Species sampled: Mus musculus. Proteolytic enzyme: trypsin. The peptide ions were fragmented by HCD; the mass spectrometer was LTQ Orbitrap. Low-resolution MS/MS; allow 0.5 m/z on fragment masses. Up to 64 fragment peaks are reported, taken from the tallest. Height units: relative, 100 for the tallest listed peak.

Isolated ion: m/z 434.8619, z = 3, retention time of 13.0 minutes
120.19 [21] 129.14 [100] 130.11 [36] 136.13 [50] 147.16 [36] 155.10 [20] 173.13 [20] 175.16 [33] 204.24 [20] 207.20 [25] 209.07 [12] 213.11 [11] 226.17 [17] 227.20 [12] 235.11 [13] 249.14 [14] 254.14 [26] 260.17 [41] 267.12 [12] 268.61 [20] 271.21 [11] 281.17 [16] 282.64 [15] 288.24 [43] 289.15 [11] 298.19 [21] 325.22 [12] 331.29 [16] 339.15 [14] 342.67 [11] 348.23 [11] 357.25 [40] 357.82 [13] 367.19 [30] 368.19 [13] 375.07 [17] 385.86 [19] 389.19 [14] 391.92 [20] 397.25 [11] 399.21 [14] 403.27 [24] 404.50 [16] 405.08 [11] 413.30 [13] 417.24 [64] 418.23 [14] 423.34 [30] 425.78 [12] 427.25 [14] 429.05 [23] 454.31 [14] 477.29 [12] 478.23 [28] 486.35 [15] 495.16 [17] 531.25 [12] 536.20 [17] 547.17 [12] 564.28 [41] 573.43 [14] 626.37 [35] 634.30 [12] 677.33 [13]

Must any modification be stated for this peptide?
Yes. To report: carbamidomethylation on C1.

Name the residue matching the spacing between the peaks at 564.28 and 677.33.
Subtraction gives 113.05, which matches the residue mass of leucine or isoleucine (L/I) (113.08).

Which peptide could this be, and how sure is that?
1. C[Carbamidomethyl]HEHLMQYGK, 99%

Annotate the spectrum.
{"y1-H2O+": 129.14, "imm. Y": 136.13, "y1+": 147.16, "y2+": 204.24, "b4++": 282.64, "b2+": 298.19, "b5++": 339.15, "y3+": 367.19, "a3+": 399.21, "b3+": 427.25, "y4-H2O+": 477.29, "b4+": 564.28, "y5+": 626.37, "b5+": 677.33}

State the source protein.
Circadian locomoter output cycles protein kaput (Clock, O08785), residues 324 to 333.